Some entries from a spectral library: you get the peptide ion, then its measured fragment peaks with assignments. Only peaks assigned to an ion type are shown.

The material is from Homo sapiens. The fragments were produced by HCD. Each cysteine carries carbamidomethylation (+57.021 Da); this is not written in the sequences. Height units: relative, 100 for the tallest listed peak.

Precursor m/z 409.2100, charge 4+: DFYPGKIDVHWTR
```
110.071/31 <immonium H>
120.081/56 <immonium F>
127.086/9 <internal-PG-CO>
136.075/100 <immonium Y>
155.081/5 <internal-PG>
159.091/13 <immonium W>
175.118/16 <y1>
186.123/45 <internal-GK>
235.107/74 <a2>
237.134/8 <internal-VH>
245.091/5 <b2-H2O>
263.102/7 <b2>
276.166/10 <y2>
283.175/10 <internal-PGK>
300.155/36 <y4^2+>
349.689/30 <y5^2+>
396.260/6 <internal-PGKI>
403.555/51 <y10^3+>
407.201/6 <y6^2+>
462.244/43 <y3>
463.745/10 <y7^2+>
511.286/12 <internal-PGKID>
527.793/8 <y8^2+>
556.302/23 <y9^2+>
599.302/16 <y4>
604.828/13 <y10^2+>
698.370/11 <y5>
813.399/19 <y6>
926.483/12 <y7>
```
How sure: confident